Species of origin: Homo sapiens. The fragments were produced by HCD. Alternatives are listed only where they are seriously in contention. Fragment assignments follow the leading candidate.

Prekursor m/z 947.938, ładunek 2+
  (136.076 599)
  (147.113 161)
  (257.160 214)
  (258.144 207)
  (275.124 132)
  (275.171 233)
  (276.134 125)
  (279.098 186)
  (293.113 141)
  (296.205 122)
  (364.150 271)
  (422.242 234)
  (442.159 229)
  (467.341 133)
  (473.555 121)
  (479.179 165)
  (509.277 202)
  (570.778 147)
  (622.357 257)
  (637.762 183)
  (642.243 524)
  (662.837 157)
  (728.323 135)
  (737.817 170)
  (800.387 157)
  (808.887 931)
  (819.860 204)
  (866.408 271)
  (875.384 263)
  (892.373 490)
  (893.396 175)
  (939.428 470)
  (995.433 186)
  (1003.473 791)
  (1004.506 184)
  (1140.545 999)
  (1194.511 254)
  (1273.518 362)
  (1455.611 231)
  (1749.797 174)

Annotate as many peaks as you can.
1140.545 is y9, 808.887 is y13²⁺, 1003.473 is y8, 136.076 is imm(Y), 642.243 is b5, 892.373 is b7, 939.428 is parent-NH3²⁺, 1273.518 is b10, 364.150 is YEA internal, 866.408 is y14²⁺, 622.357 is y5, 422.242 is y3, 275.171 is y2, 1455.611 is b12-H2O, 442.159 is b3, 257.160 is y2-H2O, 258.144 is y2-NH3, 509.277 is y4, 279.098 is b2, 479.179 is DYEA internal, 147.113 is y1, 662.837 is y11²⁺, 800.387 is y13-NH3²⁺, 570.778 is y9²⁺, 293.113 is YE internal, 728.323 is b12-H2O²⁺, 275.124 is HH internal, 276.134 is FQ internal

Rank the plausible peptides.
YDYEAIHHEDLSFQK (confident)

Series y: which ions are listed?
y1, y2, y3, y4, y5, y8, y9, y11, y13 and y14.

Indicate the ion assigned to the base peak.
m/z 1140.545 = y9; the last 9 residues (HHEDLSFQK), charge 1+.

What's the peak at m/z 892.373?
The peak at m/z 892.373 is assigned to b7, which represents the first 7 residues (YDYEAIH), charge 1+.

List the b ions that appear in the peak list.
b2, b3, b5, b7 and b10.